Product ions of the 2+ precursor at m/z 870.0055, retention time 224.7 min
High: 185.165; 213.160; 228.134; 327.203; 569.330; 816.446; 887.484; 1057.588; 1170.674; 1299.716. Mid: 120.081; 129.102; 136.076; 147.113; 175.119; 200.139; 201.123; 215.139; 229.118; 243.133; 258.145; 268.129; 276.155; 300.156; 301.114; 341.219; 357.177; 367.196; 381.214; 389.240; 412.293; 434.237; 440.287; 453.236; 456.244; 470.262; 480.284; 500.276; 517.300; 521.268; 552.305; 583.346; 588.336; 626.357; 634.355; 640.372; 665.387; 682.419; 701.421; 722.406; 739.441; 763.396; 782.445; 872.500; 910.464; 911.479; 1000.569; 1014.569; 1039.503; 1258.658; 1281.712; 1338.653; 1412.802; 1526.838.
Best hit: VINLELGLADLAQIEK (confidence 0.99)
PTMs: none
Formula: C78H135N19O25
Precursor mass error: +5.1 ppm
Backbone bonds with an ion: 14 of 15
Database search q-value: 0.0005
Neutral mass: 1737.996 Da
Peak assignments:
  147.113 y1
  276.155 y2
  389.240 y3
  517.300 y4
  588.336 y5
  701.421 y6
  816.446 y7
  887.484 y8
  1000.569 y9
  1057.588 y10
  1170.674 y11
  1299.716 y12
  1412.802 y13
  1526.838 y14
  213.160 b2
  327.203 b3
  440.287 b4
  569.330 b5
  682.419 b6
  739.441 b7
  129.102 y1-H2O
  258.145 y2-H2O
  500.276 y4-NH3
  1281.712 y12-H2O
  552.305 b5-NH3
  665.387 b6-NH3
  722.406 b7-NH3
  185.165 a2
  412.293 a4
  200.139 int(IN-CO)
  201.123 int(DL-CO)
  215.139 int(LE-CO)
  228.134 int(IN)
  229.118 int(DL)
  243.133 int(LE)
  300.156 int(ELG)
  341.219 int(INL)
  357.177 int(NLE)
  470.262 int(INLE)

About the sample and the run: Cleaved with trypsin. The mass spectrometer used was Q Exactive, with HCD as the fragmentation method.